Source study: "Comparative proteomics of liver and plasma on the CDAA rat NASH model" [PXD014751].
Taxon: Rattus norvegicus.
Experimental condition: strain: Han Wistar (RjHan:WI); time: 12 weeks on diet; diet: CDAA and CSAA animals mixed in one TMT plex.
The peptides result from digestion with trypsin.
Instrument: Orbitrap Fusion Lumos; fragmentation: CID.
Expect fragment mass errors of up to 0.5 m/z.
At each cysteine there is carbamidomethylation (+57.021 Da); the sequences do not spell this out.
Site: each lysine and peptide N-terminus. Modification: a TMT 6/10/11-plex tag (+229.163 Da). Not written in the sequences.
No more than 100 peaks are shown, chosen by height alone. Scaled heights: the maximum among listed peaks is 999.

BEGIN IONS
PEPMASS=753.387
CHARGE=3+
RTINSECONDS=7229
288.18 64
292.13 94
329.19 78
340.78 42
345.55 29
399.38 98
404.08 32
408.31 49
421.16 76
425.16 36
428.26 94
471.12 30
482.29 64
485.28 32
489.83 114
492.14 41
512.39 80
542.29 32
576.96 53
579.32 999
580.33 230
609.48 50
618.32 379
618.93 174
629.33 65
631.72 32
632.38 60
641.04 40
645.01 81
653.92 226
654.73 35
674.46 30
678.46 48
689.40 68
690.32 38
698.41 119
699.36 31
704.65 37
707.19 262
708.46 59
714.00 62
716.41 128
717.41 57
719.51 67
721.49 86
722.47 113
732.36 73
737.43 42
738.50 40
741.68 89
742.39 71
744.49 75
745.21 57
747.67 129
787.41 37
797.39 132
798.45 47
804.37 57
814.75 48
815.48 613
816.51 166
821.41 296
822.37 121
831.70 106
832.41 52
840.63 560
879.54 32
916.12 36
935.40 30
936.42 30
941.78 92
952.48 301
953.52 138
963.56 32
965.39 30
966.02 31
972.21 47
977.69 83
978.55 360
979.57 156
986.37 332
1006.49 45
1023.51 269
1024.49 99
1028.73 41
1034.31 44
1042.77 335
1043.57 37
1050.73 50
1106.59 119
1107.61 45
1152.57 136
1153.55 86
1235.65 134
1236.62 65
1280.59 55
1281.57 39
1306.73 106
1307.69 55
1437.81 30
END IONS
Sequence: VVGGSSVYQEAMNQPGHLR
Estimated probability: 99%
Alternatives: n/a
Chemical formula: C94[13C]4H157N28[15N]O30S | Explained intensity: 75% | Bonds covered: 17 of 18 | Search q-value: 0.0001 | Species: Rattus norvegicus
Peak identities:
288.18,y2
329.19,b1
425.16,y3
428.26,b2
482.29,y4
485.28,b3
489.83,b8²⁺
512.39,y9²⁺
542.29,b4
576.96,y10²⁺
579.32,y5
580.33,y5 iso1
618.32,b10²⁺
629.33,b5
641.04,y11²⁺
645.01,b11-H2O²⁺
653.92,b11²⁺
689.40,y6-H2O
698.41,b6-H2O
699.36,b6-H2O iso1
716.41,b6
717.41,b6 iso1
719.51,b12²⁺
722.47,y12²⁺
747.67,p-H2O³⁺
797.39,b7-H2O
798.45,b7-H2O iso1
804.37,y7-NH3
815.48,b7 or y14²⁺
821.41,y7
822.37,y7 iso1
831.70,b14-H2O²⁺
840.63,b14²⁺
916.12,y17²⁺
935.40,y8-NH3
952.48,y8
953.52,y8 iso1
978.55,b8
979.57,b8 iso1
986.37,b17²⁺
1006.49,y9-NH3
1023.51,y9
1024.49,y9 iso1
1042.77,b18²⁺
1106.59,b9
1107.61,b9 iso1
1152.57,y10
1153.55,y10 iso1
1235.65,b10
1236.62,b10 iso1
1280.59,y11
1281.57,y11 iso1
1306.73,b11
1307.69,b11 iso1
1437.81,b12